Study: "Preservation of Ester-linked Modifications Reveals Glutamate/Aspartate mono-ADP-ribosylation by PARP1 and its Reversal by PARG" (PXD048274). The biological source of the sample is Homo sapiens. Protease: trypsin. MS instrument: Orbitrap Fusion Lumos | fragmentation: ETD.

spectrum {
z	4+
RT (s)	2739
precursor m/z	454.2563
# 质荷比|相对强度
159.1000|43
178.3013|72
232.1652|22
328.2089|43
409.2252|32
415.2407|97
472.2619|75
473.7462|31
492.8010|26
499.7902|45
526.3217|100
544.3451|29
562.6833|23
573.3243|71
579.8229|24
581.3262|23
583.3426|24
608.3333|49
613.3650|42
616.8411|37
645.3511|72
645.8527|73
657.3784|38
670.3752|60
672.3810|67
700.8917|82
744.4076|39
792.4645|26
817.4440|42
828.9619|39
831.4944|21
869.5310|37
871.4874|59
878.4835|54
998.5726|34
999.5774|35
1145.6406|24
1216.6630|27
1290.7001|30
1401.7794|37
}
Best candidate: GRPSGKGIVEFSGKPAAR - 99%
Mods: none
Molecular formula: C79H132N26O23
Calculated mass: 1812.9959 Da
Matched intensity: 76%
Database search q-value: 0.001
Residues whose order the peaks leave open: G1-P3, I8-V9, K14-A17
Assignments: 526.3217 z5, 415.2407 c4, 700.8917 z14++, 472.2619 c5, 645.8527 c13++ 13C, 645.3511 c13++, 573.3243 c11++, 672.3810 z13++, 670.3752 z7, 608.3333 z12++, 499.7902 c10++, 328.2089 c3, 159.1000 z1, 817.4440 z8, 744.4076 z15++, 828.9619 c17++, 657.3784 c7, 616.8411 c12++, 869.5310 c9, 1401.7794 z14+H, 999.5774 c10 13C, 998.5726 c10, 409.2252 z8++, 473.7462 z9++, 1216.6630 z12+H, 583.3426 z6, 1145.6406 c11, 579.8229 z11++